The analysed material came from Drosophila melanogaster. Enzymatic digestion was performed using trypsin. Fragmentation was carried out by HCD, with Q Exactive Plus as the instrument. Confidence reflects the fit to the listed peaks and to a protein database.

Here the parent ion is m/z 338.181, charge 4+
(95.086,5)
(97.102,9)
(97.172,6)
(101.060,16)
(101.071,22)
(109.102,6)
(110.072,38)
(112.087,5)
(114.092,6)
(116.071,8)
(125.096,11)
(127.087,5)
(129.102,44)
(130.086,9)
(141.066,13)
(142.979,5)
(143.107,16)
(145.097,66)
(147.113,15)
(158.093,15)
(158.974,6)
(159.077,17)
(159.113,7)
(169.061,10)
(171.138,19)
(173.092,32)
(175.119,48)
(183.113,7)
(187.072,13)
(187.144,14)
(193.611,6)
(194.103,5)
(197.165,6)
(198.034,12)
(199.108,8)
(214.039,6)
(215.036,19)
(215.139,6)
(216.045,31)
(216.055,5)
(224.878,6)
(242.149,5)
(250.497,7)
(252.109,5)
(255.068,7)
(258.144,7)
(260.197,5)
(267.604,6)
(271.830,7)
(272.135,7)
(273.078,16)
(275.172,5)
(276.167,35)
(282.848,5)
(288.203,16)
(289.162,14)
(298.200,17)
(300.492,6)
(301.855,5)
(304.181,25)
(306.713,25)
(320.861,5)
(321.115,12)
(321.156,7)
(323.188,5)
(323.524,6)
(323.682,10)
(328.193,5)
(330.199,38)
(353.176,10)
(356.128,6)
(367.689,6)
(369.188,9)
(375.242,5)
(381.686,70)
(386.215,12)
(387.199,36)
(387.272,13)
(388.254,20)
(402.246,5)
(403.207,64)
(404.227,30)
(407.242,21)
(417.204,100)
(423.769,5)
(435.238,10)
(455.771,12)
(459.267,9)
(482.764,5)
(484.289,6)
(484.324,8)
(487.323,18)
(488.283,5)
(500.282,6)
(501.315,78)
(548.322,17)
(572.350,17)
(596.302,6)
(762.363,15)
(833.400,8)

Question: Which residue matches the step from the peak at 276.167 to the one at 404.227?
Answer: The peaks are 128.060 apart, matching glutamine (Q) with residue mass 128.059.

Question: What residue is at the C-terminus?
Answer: Residue: arginine (R).

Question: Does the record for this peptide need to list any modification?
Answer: The answer is no.

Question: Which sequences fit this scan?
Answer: HNRPAEGALQTR (secure)

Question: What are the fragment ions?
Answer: 101.071 [imm. Q]; 110.072 [imm. H]; 112.087 [imm. R-NH3]; 158.093 [y1-NH3+]; 175.119 [y1+]; 193.611 [y3-H2O++]; 194.103 [y3-NH3++]; 242.149 [int GAL]; 252.109 [b2+]; 276.167 [y2+]; 323.188 [y6++]; 353.176 [b6++]; 381.686 [b7++]; 386.215 [y3-H2O+]; 387.199 [y3-NH3+]; 404.227 [y3+]; 417.204 [b8++]; 500.282 [y4-NH3+]; 762.363 [b7+]; 833.400 [b8+]

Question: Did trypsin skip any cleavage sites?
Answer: There are none.